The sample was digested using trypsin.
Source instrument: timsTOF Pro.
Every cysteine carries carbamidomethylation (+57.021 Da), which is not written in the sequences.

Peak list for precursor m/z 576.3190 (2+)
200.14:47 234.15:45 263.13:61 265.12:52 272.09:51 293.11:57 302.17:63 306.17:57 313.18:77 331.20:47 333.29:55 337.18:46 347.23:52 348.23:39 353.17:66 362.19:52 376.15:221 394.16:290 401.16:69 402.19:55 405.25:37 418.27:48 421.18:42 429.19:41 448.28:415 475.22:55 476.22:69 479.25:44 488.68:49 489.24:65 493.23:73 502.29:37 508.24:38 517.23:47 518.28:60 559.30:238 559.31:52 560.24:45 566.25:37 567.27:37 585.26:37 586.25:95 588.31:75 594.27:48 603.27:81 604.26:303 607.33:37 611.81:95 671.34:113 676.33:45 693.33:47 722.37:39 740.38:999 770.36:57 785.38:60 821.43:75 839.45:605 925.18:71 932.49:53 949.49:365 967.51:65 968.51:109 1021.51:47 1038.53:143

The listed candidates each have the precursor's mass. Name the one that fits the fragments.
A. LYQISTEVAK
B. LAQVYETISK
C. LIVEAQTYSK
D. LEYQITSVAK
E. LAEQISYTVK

LAQVYETISK (B). The number of matched b and y ions is 1 for A, 8 for B, 2 for C, 1 for D and 3 for E.

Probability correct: 99%
Fragment annotation: 740.38 -> y6 | 839.45 -> y7 | 448.28 -> y4 | 949.49 -> y8-H2O | 394.16 -> int. YET | 376.15 -> int. YET-H2O | 1038.53 -> y9 | 313.18 -> b3 | 821.43 -> y7-H2O | 493.23 -> int. VYET | 967.51 -> y8 | 302.17 -> int. TIS | 293.11 -> int. YE | 347.23 -> y3 | 559.31 -> y5-H2O | 265.12 -> int. YE-CO | 1021.51 -> y9-NH3 | 234.15 -> y2 | 722.37 -> y6-H2O